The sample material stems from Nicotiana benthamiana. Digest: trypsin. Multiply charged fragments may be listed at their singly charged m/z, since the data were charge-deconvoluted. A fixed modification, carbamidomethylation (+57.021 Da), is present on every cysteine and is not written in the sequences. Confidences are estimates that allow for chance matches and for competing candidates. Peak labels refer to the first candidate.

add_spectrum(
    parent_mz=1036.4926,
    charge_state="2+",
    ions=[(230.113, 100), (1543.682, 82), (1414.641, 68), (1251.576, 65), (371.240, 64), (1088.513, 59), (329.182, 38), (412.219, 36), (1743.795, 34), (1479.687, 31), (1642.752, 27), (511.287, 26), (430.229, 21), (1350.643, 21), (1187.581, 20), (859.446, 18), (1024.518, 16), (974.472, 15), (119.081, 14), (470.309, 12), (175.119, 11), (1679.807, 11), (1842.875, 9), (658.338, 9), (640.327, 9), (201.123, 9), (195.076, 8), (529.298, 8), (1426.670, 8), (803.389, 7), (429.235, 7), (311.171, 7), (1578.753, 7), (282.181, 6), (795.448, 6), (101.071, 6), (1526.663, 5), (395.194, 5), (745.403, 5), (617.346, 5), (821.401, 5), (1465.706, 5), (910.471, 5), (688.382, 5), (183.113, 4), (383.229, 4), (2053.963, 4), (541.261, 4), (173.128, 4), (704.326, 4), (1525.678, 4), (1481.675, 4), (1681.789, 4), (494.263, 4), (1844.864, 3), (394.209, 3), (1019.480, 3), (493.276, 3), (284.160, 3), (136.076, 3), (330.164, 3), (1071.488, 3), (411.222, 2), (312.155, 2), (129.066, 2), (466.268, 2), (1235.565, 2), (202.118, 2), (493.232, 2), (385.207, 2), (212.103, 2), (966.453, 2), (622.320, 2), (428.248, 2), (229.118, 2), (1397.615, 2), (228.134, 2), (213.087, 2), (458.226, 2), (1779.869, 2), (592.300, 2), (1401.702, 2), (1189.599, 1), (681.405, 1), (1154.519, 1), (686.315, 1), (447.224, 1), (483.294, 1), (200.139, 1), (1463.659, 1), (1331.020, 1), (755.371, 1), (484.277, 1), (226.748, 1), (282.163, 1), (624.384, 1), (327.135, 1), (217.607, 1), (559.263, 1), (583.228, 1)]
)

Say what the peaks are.
101.07 is immonium Q, 129.07 is internal GA, 136.08 is immonium Y, 173.13 is internal VT-28, 175.12 is y1, 183.11 is internal VT-18, 200.14 is internal QV-28, 201.12 is internal VT, 202.12 is a2, 212.10 is b2-18, 213.09 is b2-17, 228.13 is internal QV, 229.12 is internal VE, 230.11 is b2, 311.17 is b3-18, 312.16 is b3-17, 327.14 is internal YY, 329.18 is b3, 330.16 is internal TVE, 371.24 is y3, 412.22 is b4-18, 428.25 is internal QVTV, 429.24 is internal VTVE, 430.23 is b4, 470.31 is y4, 493.23 is internal TVEY, 511.29 is b5-18, 529.30 is b5, 617.35 is y5, 624.38 is y6-64, 640.33 is b6-18, 658.34 is b6, 681.41 is y7-64, 688.38 is y6, 745.40 is y7, 795.45 is y8-64, 803.39 is b7-18, 821.40 is b7, 859.45 is y8, 910.47 is y9-64, 966.45 is b8-18, 974.47 is y9, 1024.52 is y10-64, 1071.49 is y10-17, 1088.51 is y10, 1187.58 is y11-64, 1251.58 is y11, 1350.64 is y12-64, 1397.62 is y12-17, 1414.64 is y12, 1479.69 is y13-64, 1525.68 is y13-18, 1526.66 is y13-17, 1543.68 is y13, 1578.75 is y14-64, 1642.75 is y14, 1679.81 is y15-64, 1743.80 is y15, 1842.88 is y16

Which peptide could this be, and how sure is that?
TQVTVEYYNDNGAM(+15.99)VPVR
How sure: 99%

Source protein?
S-adenosylmethionine synthase (LOC104240229, A0A1U7XUI2, Nicotiana sylvestris), residues 170 to 187 (not unique: other genes encoding it, 3).

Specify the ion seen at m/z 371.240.
m/z 371.240 is identified as y3, representing the last 3 residues (PVR), charge 1+.

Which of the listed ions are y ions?
y1, y3, y4, y5, y6, y7, y8, y9, y10, y11, y12, y13, y14, y15 and y16.

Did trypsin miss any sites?
No.